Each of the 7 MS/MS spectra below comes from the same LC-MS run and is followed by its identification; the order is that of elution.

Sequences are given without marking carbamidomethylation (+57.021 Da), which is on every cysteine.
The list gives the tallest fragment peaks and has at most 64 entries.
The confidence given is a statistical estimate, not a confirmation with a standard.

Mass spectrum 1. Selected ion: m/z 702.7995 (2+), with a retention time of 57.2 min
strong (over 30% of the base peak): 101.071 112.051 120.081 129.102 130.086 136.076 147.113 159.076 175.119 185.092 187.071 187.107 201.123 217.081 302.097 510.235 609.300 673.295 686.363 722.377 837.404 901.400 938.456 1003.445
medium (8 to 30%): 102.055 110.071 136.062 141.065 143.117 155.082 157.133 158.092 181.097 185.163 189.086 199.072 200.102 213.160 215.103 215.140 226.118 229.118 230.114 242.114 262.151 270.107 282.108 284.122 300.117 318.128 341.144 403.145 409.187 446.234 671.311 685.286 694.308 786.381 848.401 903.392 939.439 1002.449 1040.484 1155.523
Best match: DADTTDLYTM(ox)SR
Est. probability: 0.99
Close rivals: none in contention
Modified residues: oxidation on M10
Molecular formula: C56H89N15O25S
Fragment matches: y1+ at 175.119, y2+ at 262.151, y3+ at 409.187, y4+ at 510.235, y5+ at 673.295, y6+ at 786.381, y7+ at 901.400, y8+ at 1002.449, b2+ at 187.071, b3+ at 302.097, b4+ at 403.145, y1-NH3+ at 158.092, y4-CH4SO+ at 446.234, y5-CH4SO+ at 609.300, y6-CH4SO+ at 722.377, y7-CH4SO+ at 837.404, y8-CH4SO+ at 938.456, a2+ at 159.076, int DTT-H2O at 300.117, int DTT at 318.128, imm(Y) at 136.076, y8+ isotope at 1003.445

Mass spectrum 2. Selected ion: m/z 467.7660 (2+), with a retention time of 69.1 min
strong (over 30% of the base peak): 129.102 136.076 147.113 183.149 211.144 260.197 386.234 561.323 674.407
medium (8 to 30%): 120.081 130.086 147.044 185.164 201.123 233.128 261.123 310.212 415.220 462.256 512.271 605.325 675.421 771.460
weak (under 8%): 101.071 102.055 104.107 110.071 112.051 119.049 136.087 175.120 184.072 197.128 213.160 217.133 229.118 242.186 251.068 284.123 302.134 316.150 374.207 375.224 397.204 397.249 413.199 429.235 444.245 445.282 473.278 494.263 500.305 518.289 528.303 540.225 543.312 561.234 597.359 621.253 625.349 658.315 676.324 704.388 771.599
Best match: YPLVSDLK
Est. probability: 0.99
Close rivals: none in contention
Modified residues: none
Molecular formula: C44H71N9O13
Fragment matches: y1+ at 147.113, y2+ at 260.197, y3+ at 375.224, y4+ at 462.256, y5+ at 561.323, y6+ at 674.407, y7+ at 771.460, y7++ at 386.234, b2+ at 261.123, b3+ at 374.207, b4+ at 473.278, y1-H2O+ at 129.102, y1-NH3+ at 130.086, y2-H2O+ at 242.186, y4-H2O+ at 444.245, y5-H2O+ at 543.312, a2+ at 233.128, a4+ at 445.282, int PL-CO at 183.149, int LV-CO at 185.164, int DL-CO at 201.123, int PL at 211.144, int LV at 213.160, int DL at 229.118, int VSD-H2O at 284.123, int VSD at 302.134, int PLV at 310.212, int SDL at 316.150, int LVSD at 415.220, int PLVSD at 512.271, imm(Y) at 136.076

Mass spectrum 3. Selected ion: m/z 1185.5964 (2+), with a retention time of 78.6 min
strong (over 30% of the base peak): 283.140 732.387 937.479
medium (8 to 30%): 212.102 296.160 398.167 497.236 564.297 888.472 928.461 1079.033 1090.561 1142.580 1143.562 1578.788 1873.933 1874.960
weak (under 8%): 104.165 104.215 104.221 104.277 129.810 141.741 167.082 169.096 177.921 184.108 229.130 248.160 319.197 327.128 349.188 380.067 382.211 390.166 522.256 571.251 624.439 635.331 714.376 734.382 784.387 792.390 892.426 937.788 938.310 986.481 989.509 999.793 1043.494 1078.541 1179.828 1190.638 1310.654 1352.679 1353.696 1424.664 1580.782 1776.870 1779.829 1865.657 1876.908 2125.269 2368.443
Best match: VDPNAPPTPEYVTTGVPASGTATK
Est. probability: 0.99
Close rivals: none in contention
Modified residues: none
Molecular formula: C104H164N26O37
Fragment matches: y2+ at 248.160, y3+ at 319.197, y6+ at 564.297, y7+ at 635.331, y8+ at 732.387, y10+ at 888.472, y11+ at 989.509, y12+ at 1090.561, y14+ at 1352.679, y16+ at 1578.788, y18+ at 1776.870, y19+ at 1873.933, y19++ at 937.479, y22++ at 1078.541, b5+ at 497.236, b8+ at 792.390, y8-H2O+ at 714.376, y19-H2O++ at 928.461, b19-NH3+ at 1876.908, int AP at 169.096, int PN-CO at 184.108, int PN at 212.102, int PNA at 283.140, int PPT at 296.160, int DPN at 327.128, int PEY at 390.166, int DPNA at 398.167

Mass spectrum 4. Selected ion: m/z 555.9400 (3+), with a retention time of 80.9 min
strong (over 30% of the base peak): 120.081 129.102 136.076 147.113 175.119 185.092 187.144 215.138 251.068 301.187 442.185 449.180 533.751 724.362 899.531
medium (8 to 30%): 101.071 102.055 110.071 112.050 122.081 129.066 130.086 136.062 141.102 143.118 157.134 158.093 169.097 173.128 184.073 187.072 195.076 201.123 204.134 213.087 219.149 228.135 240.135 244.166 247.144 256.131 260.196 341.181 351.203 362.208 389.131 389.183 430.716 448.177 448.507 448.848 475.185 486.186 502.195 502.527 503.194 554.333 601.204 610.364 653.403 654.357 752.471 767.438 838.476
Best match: DPSGEDINALEQHIK
Est. probability: 0.99
Close rivals: none in contention
Modified residues: none
Molecular formula: C70H112N20O27
Fragment matches: y1+ at 147.113, y2+ at 260.196, y5+ at 654.357, y6+ at 767.438, y7+ at 838.476, b2+ at 213.087, b5+ at 486.186, b6+ at 601.204, y1-H2O+ at 129.102, y1-NH3+ at 130.086, b2-H2O+ at 195.076, a2+ at 185.092, imm(Q) at 101.071, imm(E) at 102.055, imm(H) at 110.071

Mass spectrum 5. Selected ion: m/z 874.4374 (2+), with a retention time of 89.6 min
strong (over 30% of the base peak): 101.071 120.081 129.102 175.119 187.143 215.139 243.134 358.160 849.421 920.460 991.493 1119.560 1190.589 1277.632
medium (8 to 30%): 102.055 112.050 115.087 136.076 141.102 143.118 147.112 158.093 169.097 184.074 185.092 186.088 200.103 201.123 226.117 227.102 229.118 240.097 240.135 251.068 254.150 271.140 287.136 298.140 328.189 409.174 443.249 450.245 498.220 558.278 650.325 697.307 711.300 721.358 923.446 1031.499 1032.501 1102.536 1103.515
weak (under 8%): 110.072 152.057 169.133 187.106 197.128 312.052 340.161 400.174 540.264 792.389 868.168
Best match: IEDLSAQAAGAAAEQFR
Est. probability: 0.99
Close rivals: none in contention
Modified residues: none
Molecular formula: C74H118N22O27
Fragment matches: y1+ at 175.119, y3+ at 450.245, y5+ at 650.325, y6+ at 721.358, y7+ at 792.389, y8+ at 849.421, y9+ at 920.460, y10+ at 991.493, y11+ at 1119.560, y12+ at 1190.589, y13+ at 1277.632, b2+ at 243.134, b3+ at 358.160, b5+ at 558.278, y1-NH3+ at 158.093, y11-NH3+ at 1102.536, b5-H2O+ at 540.264, a2+ at 215.139, int AQ at 200.103, int LS at 201.123, int DL at 229.118, int AQA at 271.140, int SAQ at 287.136, imm(Q) at 101.071, imm(E) at 102.055, imm(F) at 120.081

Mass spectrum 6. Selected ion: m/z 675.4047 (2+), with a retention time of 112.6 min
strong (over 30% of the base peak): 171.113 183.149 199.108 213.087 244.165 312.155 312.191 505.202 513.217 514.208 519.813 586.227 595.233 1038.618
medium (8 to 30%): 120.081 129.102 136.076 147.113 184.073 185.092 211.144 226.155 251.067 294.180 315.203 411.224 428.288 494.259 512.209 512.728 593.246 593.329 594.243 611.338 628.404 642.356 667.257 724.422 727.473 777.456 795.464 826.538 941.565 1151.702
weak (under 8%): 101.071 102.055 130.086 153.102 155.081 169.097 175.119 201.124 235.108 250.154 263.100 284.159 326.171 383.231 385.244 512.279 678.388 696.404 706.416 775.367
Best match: TPLPDVVTVLAPK
Est. probability: 0.99
Close rivals: none in contention
Modified residues: none
Molecular formula: C63H108N14O18
Fragment matches: y1+ at 147.113, y2+ at 244.165, y3+ at 315.203, y4+ at 428.288, y6+ at 628.404, y7+ at 727.473, y8+ at 826.538, y9+ at 941.565, y10+ at 1038.618, y10++ at 519.813, y11+ at 1151.702, b2+ at 199.108, b3+ at 312.191, y1-H2O+ at 129.102, y1-NH3+ at 130.086, y2-H2O+ at 226.155, b3-H2O+ at 294.180, a2+ at 171.113, int PDV at 312.155, int LPD at 326.171, int TVLA at 385.244, int PDVV at 411.224, int PDVVTV at 611.338

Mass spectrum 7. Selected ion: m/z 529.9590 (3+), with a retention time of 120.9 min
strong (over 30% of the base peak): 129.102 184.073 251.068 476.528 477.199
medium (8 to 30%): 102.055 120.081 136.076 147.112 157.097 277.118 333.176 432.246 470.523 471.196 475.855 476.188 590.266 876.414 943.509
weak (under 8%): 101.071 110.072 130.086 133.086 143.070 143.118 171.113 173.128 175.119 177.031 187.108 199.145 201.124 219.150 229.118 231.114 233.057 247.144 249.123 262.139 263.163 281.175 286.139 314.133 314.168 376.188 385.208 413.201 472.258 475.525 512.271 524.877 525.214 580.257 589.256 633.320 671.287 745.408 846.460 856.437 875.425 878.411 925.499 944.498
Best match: GVEFVLPTDVVVADK
Est. probability: 0.99
Close rivals: none in contention
Modified residues: none
Molecular formula: C73H118N16O23
Fragment matches: y1+ at 147.112, y2+ at 262.139, y3+ at 333.176, y4+ at 432.246, y7+ at 745.408, y8+ at 846.460, y9+ at 943.509, y9++ at 472.258, b2+ at 157.097, b3+ at 286.139, y1-NH3+ at 130.086, y9-H2O+ at 925.499, a2+ at 129.102, int PTD at 314.133, int DVV at 314.168, int VEF at 376.188, int VVAD at 385.208, int PTDV at 413.201, int PTDVV at 512.271, imm(E) at 102.055, imm(F) at 120.081

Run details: Sample species: Chlorella vulgaris. The study compares protein extraction from the green alga Chlorella vulgaris by classical microwave treatment and by a self-developed spark discharge (plasma), and looks at protein modifications to judge which method is gentler. Proteins were recovered from the supernatant and the pellet, processed either directly after treatment or after 2 h incubation on ice. Recorded for this sample: material: whole cells; treatment: spark discharge; extract: pellet; time: directly processed. Protease for the digest: trypsin. Run on Q Exactive, fragmented with HCD.